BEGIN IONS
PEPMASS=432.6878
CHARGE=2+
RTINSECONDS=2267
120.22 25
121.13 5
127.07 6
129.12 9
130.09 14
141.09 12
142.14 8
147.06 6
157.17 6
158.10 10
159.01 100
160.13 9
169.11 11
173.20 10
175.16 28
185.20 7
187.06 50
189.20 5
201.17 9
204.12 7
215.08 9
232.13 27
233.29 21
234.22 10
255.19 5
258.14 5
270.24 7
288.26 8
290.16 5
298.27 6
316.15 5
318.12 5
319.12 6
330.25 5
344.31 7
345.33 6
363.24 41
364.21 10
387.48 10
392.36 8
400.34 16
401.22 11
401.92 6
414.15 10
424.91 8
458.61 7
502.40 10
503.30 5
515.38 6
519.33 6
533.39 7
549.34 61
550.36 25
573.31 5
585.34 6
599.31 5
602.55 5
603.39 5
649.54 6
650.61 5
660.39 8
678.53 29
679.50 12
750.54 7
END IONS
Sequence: DAEWMGR
Confidence in the match: 99%
PTMs: none
Elemental formula: C36H53N11O12S
Calculated monoisotopic mass: 863.3596 Da
Error: +1.7 ppm
Bond coverage: 5 of 6
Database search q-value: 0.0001
Organism: Methylorubrum extorquens
Observed mass: 863.361 Da
Stretches of unproven order: D1-A2
Fragment annotation: y1-H2O at 157.17 | y1-NH3 at 158.10 | b2-H2O at 169.11 | y1 at 175.16 | b2 at 187.06 | y2-NH3 at 215.08 | y2 at 232.13 | a3 at 288.26 | b3-H2O at 298.27 | b3 at 316.15 | y3 at 363.24 | y3 13C at 364.21 | b4 at 502.40 | y4 at 549.34 | y4 13C at 550.36 | y5-H2O at 660.39 | y5 at 678.53 | y5 13C at 679.50

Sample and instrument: The sample was sourced from Methylorubrum extorquens PA1. Conditions of this sample: strain: PA1; material: bacterial cells. The digesting enzyme was trypsin. Which instrument and fragmentation? Orbitrap Fusion and HCD. MS2 resolution: low (0.5 m/z tolerance).